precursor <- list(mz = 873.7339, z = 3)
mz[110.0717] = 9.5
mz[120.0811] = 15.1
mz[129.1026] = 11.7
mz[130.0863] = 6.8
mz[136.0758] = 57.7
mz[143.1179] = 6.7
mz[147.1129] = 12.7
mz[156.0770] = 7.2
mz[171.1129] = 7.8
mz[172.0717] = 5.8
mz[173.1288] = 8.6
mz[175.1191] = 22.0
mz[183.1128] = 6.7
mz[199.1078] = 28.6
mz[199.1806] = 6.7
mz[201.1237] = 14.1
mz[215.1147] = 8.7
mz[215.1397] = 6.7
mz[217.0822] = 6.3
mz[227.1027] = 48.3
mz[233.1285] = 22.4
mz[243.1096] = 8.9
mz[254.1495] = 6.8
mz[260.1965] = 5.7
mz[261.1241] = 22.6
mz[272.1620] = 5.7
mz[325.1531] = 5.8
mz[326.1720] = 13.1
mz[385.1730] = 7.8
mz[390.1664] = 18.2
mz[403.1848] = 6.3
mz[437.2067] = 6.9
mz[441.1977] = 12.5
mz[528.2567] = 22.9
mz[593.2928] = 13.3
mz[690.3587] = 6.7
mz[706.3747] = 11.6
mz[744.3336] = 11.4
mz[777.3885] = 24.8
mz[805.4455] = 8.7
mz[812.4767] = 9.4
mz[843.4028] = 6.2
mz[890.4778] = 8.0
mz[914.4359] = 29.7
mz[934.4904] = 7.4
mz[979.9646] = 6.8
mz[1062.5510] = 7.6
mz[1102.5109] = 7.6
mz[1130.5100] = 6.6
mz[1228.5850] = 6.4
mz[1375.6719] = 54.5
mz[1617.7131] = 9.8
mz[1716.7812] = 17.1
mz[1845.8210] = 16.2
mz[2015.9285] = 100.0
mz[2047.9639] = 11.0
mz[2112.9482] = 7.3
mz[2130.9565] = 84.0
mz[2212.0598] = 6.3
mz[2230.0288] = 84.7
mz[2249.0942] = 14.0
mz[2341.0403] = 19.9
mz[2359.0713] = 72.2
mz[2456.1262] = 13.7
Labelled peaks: 136.0758 [Y immonium] | 143.1179 [int(GL-CO)] | 171.1129 [int(GL)] | 173.1288 [int(VT-CO)] | 175.1191 [y1+] | 183.1128 [int(VT-H2O)] | 199.1078 [int(PE-CO)] | 201.1237 [int(VT)] | 217.0822 [int(TD)] | 227.1027 [int(PE)] | 233.1285 [a2+] | 243.1096 [b2-H2O+] | 254.1495 [int(AVT-H2O)] | 261.1241 [b2+] | 272.1620 [int(AVT)] | 326.1720 [int(PEV)] | 390.1664 [b3+] | 441.1977 [int(PEVD)] | 528.2567 [y3+] | 744.3336 [y5+] | 843.4028 [y6+] | 914.4359 [y7+] | 979.9646 [y16++] | 1130.5100 [y9+] | 1617.7131 [y13+] | 1716.7812 [y14+] | 1845.8210 [y15+] | 2015.9285 [y17+] | 2112.9482 [y18-H2O+] | 2130.9565 [y18+] | 2230.0288 [y19+] | 2341.0403 [y20-H2O+] | 2359.0713 [y20+] | 2456.1262 [y21+]
Best match: YPEVDGLEVSRDETDAVTDW[Trp->Kynurenin]YR
Posterior probability: 0.80

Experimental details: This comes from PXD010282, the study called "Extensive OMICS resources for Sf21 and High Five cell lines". Species listed for the study: Spodoptera frugiperda and Trichoplusia ni. The proteins had been digested by trypsin. Note that fragments of known charge are reported as if singly charged.